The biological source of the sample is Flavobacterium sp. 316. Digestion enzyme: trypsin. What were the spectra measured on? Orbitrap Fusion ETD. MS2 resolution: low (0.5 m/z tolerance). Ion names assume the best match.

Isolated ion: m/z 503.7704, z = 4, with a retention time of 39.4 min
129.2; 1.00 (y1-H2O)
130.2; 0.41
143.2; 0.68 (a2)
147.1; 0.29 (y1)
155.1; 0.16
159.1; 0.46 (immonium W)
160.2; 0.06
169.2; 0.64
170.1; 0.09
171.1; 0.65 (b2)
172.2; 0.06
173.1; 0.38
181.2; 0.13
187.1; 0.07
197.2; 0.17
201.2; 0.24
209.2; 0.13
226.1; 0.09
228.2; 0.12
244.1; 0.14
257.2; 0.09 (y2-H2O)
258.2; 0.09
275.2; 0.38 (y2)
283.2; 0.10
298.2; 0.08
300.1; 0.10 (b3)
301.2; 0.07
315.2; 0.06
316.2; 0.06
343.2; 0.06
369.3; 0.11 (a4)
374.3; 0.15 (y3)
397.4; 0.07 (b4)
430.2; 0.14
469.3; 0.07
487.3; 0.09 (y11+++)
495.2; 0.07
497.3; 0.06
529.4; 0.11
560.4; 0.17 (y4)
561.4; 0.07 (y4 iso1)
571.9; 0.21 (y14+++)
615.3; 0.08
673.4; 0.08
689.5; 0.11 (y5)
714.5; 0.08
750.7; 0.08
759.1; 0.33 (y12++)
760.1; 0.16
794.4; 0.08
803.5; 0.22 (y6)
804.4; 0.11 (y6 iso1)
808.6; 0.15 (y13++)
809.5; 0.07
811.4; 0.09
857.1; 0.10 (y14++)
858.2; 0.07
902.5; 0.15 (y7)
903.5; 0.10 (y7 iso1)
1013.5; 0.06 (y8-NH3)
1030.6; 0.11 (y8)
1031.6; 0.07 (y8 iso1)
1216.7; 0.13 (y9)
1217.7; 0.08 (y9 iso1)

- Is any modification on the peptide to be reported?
  No, none.

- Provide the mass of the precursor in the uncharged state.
  2011.052 Da, which is the difference m/z − 1.00728 multiplied by 4.

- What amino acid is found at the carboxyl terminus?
  K, lysine.

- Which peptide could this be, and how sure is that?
  #1 VAEPVGDKWQVNEWVKK (prob. 0.99)

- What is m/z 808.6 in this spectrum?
  m/z 808.6 is labelled y13++, which refers to the last 13 residues (VGDKWQVNEWVKK), charge 2+.

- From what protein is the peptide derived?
  2,3,4,5-tetrahydropyridine-2,6-carboxylate N-succinyltransferase (NU08_3975, A0A444VTT1, Flavobacterium anhuiense), residues 41 to 57 (not unique: other genes encoding it, 1).

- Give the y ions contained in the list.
  y1, y2, y3, y4, y5, y6, y7, y8, y9, y11, y12, y13 and y14.